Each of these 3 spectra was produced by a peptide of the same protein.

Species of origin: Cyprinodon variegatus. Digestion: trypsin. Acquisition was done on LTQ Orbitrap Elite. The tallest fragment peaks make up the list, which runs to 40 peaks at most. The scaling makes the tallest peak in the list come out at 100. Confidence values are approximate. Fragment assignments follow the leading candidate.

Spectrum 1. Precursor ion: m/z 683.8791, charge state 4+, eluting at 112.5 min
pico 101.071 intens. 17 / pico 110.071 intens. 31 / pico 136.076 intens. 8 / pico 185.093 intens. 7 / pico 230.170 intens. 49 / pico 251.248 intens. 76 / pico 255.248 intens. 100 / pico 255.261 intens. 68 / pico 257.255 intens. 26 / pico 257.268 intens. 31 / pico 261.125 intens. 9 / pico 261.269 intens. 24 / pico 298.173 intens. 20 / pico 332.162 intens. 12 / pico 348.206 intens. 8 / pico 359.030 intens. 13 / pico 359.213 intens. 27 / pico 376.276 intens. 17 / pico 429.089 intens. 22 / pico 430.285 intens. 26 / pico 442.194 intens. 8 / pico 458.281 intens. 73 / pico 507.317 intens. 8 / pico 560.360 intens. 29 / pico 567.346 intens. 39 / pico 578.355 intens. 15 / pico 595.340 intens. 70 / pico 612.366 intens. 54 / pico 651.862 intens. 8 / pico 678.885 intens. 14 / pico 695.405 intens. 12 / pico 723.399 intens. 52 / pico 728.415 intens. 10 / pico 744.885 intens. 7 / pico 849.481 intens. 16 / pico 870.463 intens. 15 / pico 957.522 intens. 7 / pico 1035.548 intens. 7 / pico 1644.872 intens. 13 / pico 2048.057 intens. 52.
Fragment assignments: imm Q = 101.07 | imm H = 110.07 | imm Y = 136.08 | int(PS) = 185.09 | tag ion = 230.17 | b3^2 = 298.17 | b1 = 359.21 | y1 = 376.28 | a2 = 430.29 | int(PSQE) = 442.19 | b2 = 458.28 | y2 = 507.32 | a3 = 567.35 | y3 = 578.36 | b3 = 595.34 | y7^2 = 678.89 | a4 = 695.41 | b4 = 723.40 | y8^2 = 728.42 | b11-NH3^2 = 744.89 | y10^2 = 849.48 | y5 = 870.46 | b7 = 1035.55
Sequences that fit:
* (+229.16)-EVHQPSQELVEK(+229.16)YEAMK(+229.16)	99%

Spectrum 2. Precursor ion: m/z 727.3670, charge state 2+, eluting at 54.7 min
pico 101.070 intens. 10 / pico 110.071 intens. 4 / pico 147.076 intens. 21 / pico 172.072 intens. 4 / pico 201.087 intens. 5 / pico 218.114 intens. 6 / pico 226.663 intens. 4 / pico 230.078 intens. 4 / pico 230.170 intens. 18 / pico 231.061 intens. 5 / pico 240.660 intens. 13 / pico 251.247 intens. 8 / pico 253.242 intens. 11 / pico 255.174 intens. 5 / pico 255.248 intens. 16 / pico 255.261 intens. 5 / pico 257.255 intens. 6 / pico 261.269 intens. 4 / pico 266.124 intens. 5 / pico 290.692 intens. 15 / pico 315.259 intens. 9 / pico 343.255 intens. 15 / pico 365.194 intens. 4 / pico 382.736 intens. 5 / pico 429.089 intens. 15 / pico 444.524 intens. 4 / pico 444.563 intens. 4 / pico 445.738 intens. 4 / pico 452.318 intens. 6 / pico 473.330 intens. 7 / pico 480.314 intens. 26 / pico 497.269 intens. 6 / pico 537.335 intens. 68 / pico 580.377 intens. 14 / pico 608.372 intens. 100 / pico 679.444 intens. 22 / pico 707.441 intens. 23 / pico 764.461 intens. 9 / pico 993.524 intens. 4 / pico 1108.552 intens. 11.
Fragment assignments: imm Q = 101.07 | imm H = 110.07 | y1 = 147.08 | int(GN) = 172.07 | y2-NH3 = 201.09 | y2 = 218.11 | int(ND) = 230.08 | tag ion = 230.17 | int(DD) = 231.06 | int(HGA) = 266.12 | a1 = 315.26 | b1 = 343.26 | int(HGAV) = 365.19 | b6^2 = 382.74 | a2 = 452.32 | b2 = 480.31 | b8^2 = 497.27 | b3 = 537.34 | a4 = 580.38 | b4 = 608.37 | a5 = 679.44 | b5 = 707.44 | b6 = 764.46 | b8 = 993.52 | b9 = 1108.55
Sequences that fit:
* (+229.16)-LHGAVGNDDQAQ	99%

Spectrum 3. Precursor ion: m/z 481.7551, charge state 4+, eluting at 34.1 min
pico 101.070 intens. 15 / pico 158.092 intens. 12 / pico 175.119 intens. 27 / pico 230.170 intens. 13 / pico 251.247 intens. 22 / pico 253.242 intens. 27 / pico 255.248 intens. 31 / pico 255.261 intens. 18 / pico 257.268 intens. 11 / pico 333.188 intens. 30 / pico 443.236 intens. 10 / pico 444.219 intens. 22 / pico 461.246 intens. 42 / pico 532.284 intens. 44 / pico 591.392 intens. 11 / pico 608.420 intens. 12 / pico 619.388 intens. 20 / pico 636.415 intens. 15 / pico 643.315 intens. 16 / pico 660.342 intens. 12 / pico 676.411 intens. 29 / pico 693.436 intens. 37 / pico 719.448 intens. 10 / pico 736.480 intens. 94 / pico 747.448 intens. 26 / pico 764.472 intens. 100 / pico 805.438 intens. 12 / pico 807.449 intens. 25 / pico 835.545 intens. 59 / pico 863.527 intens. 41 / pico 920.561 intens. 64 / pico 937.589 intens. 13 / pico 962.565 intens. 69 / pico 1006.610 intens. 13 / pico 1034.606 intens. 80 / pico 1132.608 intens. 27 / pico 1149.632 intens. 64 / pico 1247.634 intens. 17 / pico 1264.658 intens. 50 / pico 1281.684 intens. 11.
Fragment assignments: imm Q = 101.07 | y1-NH3 = 158.09 | y1 = 175.12 | tag ion = 230.17 | y3 = 333.19 | y4-H2O = 443.24 | y4-NH3 = 444.22 | y4 = 461.25 | y5 = 532.28 | a3 = 608.42 | b3-NH3 = 619.39 | b3 = 636.42 | y6-NH3 = 643.32 | y6 = 660.34 | b4-NH3 = 676.41 | b4 = 693.44 | a5 = 736.48 | b5-NH3 = 747.45 | b5 = 764.47 | b7 = 920.56 | a8 = 1006.61 | b8 = 1034.61 | b9-NH3 = 1132.61 | b9 = 1149.63 | b10-NH3 = 1247.63 | b10 = 1264.66
Sequences that fit:
* (+229.16)-RLHGAVGNDDQAQSAR	99%

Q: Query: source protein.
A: Apolipoprotein A-II (A0A3Q2DAA4).

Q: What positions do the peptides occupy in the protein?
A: EVHQPSQELVEKYEAMK (61-77), RLHGAVGNDDQAQSAR (90-105), LHGAVGNDDQAQ (91-102).

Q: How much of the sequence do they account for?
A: 33 of 176 residues, which is 19%.